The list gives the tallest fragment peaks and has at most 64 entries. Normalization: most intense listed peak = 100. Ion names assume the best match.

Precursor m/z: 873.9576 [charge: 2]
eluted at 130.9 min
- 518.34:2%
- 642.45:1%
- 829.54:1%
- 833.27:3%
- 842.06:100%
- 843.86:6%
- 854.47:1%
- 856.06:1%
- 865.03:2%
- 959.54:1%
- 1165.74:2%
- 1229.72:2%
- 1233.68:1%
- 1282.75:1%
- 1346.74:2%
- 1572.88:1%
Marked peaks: 642.45 [y5]; 518.34 [b3 +(tmt)-SSN]; 1233.68 [b9]; 1346.74 [b10 +L]; 1572.88 [b12 +PE]
Interpretation: (tmt)-SSNPMM(ox)VLQLPER [0.55] or (tmt)-SSNPM(ox)MVLQLPER [0.35]
The doubt is over which residue is modified.
Protein: mRNA export factor RAE1 (RAE1, P78406)
Location: 160-172
Species: Homo sapiens
Measured neutral mass: 1745.901 Da

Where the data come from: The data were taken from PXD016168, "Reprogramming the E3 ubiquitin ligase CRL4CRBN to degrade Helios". The material is from Homo sapiens. Recorded for this sample: run type: fraction series; strain: Jurkat; material: cells; health: T-cell acute lymphoblastic leukemia cell line; time: 4 hours; tmt channels: vehicle (DMSO) x3, ALV1 1 µM, ALV2 1 µM; fraction: 19. Proteins were cut into peptides with trypsin. Mass spectrometer Orbitrap Fusion Lumos, fragmentation CID. Fragments were measured at unit resolution, so match them within 0.5 m/z.